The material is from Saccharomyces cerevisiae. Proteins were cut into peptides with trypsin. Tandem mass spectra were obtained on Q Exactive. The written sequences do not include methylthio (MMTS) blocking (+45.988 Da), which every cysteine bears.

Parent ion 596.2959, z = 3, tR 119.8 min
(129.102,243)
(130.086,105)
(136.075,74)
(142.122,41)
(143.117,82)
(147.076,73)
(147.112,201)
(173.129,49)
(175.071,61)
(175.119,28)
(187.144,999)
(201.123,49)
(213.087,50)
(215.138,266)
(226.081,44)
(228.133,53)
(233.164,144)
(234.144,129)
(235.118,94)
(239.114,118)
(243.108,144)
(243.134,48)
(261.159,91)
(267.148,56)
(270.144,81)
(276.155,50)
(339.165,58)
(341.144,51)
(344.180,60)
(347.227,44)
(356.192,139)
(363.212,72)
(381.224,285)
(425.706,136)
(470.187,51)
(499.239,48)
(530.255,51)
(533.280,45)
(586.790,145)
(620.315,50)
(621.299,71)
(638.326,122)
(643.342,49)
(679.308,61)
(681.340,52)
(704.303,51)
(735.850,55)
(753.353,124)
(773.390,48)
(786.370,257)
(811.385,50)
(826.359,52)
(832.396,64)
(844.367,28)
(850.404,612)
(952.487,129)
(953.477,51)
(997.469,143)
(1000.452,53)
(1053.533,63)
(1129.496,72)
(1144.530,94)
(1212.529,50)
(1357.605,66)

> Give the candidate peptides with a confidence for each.
SSLNQLFFPDQEPHK, almost certain, 99%

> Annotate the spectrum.
129.102 (y1-H2O), 130.086 (y1-NH3), 147.076 (a2), 147.112 (y1), 175.071 (b2), 267.148 (y2-NH3), 270.144 (b3-H2O), 341.144 (int(PDQ)), 356.192 (int(LNQ)), 363.212 (y3-H2O), 381.224 (y3), 425.706 (y7^2), 470.187 (int(PDQE)), 499.239 (y8^2), 530.255 (b5), 620.315 (y5-H2O), 621.299 (y5-NH3), 638.326 (y5), 643.342 (b6), 704.303 (int(PDQEPH)), 753.353 (y6), 773.390 (b7-NH3), 832.396 (y7-H2O), 850.404 (y7), 997.469 (y8), 1144.530 (y9)

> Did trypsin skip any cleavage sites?
There are none.

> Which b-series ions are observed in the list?
b2, b5 and b6.

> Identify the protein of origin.
Mitochondrial oxaloacetate transport protein (OAC1, P32332), residues 110 to 124.